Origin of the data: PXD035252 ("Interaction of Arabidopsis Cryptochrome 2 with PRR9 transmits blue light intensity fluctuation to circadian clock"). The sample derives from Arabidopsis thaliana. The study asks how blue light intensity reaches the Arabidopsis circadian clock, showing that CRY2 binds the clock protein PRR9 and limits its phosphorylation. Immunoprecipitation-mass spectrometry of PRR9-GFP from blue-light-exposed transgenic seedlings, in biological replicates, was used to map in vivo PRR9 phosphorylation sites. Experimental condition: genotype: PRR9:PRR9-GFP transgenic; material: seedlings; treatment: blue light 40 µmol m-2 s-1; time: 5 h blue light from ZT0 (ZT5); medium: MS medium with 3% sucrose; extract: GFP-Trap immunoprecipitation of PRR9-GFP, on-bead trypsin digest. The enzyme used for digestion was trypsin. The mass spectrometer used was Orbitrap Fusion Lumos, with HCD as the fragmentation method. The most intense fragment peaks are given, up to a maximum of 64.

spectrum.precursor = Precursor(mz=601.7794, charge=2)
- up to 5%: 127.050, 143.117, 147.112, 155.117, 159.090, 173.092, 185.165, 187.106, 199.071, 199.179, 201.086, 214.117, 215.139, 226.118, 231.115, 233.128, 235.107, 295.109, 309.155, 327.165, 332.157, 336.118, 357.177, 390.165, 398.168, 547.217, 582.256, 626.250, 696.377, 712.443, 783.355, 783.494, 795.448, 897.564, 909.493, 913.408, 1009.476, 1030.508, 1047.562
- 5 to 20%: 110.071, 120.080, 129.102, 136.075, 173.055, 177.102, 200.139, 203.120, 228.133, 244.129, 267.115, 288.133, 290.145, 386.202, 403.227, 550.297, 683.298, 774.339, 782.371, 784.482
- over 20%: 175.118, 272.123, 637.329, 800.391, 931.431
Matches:
  GDVMYSFLDR	near certain
Mods: none
Calculated monoisotopic mass: 1201.5438 Da
Precursor mass error: +0.4 ppm
Protein: Large ribosomal subunit protein uL5c (RPL5, O04603)
Residues: 148-157
Residues whose order the peaks leave open: G1-D2
Explained peaks: 120.08 immonium F | 136.08 immonium Y | 173.06 b(2) | 175.12 y(1) | 203.12 VM-CO internal | 231.12 VM internal | 235.11 SF internal | 244.13 a(3) | 267.12 MY-CO internal | 272.12 b(3) | 290.15 y(2) | 295.11 MY internal | 386.20 y(3)-NH3 | 398.17 YSF internal | 403.23 y(3) | 550.30 y(4) | 637.33 y(5) | 800.39 y(6) | 913.41 b(8) | 931.43 y(7) | 1030.51 y(8)